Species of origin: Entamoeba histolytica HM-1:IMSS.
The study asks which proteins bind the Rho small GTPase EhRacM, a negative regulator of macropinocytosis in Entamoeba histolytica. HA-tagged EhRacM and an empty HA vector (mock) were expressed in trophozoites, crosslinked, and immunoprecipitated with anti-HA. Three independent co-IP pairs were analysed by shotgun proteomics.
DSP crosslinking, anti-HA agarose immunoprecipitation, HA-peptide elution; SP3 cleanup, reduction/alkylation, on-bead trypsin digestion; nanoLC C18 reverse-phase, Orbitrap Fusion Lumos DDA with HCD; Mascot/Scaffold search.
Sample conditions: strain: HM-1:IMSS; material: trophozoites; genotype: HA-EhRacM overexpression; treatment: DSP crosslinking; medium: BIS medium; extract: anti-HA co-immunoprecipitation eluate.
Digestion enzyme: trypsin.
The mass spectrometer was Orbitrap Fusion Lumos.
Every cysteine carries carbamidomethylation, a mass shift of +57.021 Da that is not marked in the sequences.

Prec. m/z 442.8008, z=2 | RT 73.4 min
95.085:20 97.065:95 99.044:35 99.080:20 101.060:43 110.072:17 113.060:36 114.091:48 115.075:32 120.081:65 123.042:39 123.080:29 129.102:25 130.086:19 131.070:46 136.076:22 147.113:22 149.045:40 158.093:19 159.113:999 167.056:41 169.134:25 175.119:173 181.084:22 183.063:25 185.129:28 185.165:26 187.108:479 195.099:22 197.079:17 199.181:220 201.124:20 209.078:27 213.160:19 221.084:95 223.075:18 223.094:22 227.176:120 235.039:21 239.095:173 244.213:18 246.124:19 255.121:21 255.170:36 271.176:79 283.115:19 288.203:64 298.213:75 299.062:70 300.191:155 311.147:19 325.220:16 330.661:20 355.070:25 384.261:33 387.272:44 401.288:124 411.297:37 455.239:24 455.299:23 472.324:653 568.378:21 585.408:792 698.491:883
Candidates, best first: {"SVILALLR": "confident"}
Chemical formula: C41H77N11O10
Calculated mass: 883.5855 Da
Error: +1.8 ppm
Matched intensity: 77%
Protein: Spatacsin C-terminal domain-containing protein (EHI_074150, C4M304)
Location: 1411-1418
Taxon: Entamoeba histolytica
Ion assignments: 158.093 = y1-NH3 | 159.113 = a2 | 175.119 = y1 | 185.129 = int LA | 185.165 = int VI-CO | 187.108 = b2 | 199.181 = int IL-CO | 213.160 = int VI | 227.176 = int IL | 271.176 = y2-NH3 | 288.203 = y2 | 298.213 = int ILA | 300.191 = b3 | 384.261 = y3-NH3 | 401.288 = y3 | 411.297 = int ILAL | 455.299 = y4-NH3 | 472.324 = y4 | 568.378 = y5-NH3 | 585.408 = y5 | 698.491 = y6